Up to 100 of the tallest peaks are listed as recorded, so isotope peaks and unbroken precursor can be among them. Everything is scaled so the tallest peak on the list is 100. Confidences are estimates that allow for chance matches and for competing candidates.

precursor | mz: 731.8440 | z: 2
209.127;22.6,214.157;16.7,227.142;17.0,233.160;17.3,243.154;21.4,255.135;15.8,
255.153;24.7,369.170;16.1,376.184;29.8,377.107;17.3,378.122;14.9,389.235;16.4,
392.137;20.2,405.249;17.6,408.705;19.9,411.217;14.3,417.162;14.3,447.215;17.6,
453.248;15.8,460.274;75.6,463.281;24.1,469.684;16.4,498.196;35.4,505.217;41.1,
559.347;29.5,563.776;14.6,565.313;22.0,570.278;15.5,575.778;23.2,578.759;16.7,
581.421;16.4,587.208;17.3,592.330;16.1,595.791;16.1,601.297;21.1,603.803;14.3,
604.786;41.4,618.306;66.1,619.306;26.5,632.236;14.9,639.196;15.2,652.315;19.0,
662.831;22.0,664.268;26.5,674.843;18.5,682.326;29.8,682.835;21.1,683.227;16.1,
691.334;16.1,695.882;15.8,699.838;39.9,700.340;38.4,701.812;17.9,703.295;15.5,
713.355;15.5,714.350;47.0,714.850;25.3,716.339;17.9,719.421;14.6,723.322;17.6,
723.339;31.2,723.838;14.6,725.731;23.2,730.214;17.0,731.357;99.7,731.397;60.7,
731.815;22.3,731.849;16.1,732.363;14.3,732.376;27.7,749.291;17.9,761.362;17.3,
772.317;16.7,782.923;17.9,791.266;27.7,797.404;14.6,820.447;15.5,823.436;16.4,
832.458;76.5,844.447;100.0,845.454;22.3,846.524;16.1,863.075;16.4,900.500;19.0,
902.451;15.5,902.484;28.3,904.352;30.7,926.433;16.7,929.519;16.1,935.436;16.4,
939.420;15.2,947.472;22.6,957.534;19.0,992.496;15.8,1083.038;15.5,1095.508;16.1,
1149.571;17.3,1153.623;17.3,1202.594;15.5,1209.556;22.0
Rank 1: (+26.02)-DLNM(+15.99)DC(+57.02)IVAEIK 0.85; or something unlisted 0.15
Monoisotopic mass: 1461.6844 Da; Precursor mass error: -7.5 ppm; Explained intensity: 22%; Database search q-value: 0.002; Protein: Keratin, type II cuticular Hb3 (KRT83, P78385); Taxon: Homo sapiens; Measured neutral mass: 1461.673 Da; Order taken from the database: D1-L2, E10-K12
Explained peaks: a2 227.142, b2 255.135, b3 369.170, y3 389.235, y4 460.274, b4-H2O 498.196, y5 559.347, y10-H2O++ 595.791, y10++ 604.786, y11-H2O++ 652.315, p-NH3++ 723.339, p-NH3++ isotope 723.838, p++ 731.849, b6 791.266, y7 832.458, b7 904.352, b8-CH4SO 939.420, y8 947.472

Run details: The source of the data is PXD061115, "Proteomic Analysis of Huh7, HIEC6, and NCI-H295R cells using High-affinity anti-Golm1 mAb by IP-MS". The sample is from Homo sapiens. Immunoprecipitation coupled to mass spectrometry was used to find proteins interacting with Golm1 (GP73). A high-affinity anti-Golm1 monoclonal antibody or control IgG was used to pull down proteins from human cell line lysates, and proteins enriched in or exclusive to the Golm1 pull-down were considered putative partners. Recorded for this sample: strain: HIEC-6; treatment: control IgG pull-down; extract: immunoprecipitation. Proteins were digested with trypsin. The peptides were measured on Bruker Daltonics timsTOF series.